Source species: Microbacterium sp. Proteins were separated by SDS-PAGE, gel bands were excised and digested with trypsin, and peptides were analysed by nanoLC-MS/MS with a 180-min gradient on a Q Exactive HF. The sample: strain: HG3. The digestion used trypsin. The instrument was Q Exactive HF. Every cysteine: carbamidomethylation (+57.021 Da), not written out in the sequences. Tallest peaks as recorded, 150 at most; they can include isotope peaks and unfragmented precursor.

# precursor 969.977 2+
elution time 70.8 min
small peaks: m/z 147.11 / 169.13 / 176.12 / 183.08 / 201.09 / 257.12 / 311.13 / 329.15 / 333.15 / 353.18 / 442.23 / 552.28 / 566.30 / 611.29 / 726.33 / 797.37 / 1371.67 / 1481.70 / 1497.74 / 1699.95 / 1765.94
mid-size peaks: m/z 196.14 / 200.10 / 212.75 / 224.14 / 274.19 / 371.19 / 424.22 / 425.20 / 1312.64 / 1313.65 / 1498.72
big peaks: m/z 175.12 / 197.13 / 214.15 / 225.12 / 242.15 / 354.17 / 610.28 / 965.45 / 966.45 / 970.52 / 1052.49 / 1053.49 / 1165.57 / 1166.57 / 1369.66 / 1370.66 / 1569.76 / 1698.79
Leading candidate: QIEAQGFISPAACYEVR
Probability correct: 0.99
Molecular formula: C85H131N23O27S
Cleavages seen: 13 of 16
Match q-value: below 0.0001
Order taken from the database: Q1-I2, P10-A11, Y14-E15
Fragment annotation: y1 = 175.12; y1 M+1 = 176.12; internal EA-H2O = 183.08; internal AQ = 200.10; internal EA = 201.09; a2 = 214.15; b2-H2O = 224.14; b2-NH3 = 225.12; b2 = 242.15; internal AQG = 257.12; y2 = 274.19; internal EAQ-H2O = 311.13; internal EAQ = 329.15; internal QGF = 333.15; b3-H2O = 353.18; b3-NH3 = 354.17; b3 = 371.19; b4-H2O = 424.22; b4-NH3 = 425.20; b4 = 442.23; b5-H2O = 552.28; y4 = 566.30; b6-NH3 = 610.28; b6-NH3 M+1 = 611.29; y5 = 726.33; y6 = 797.37; y8 = 965.45; y8 M+1 = 966.45; y9 = 1052.49; y9 M+1 = 1053.49; y10 = 1165.57; y11 = 1312.64; y12 = 1369.66; y13 = 1497.74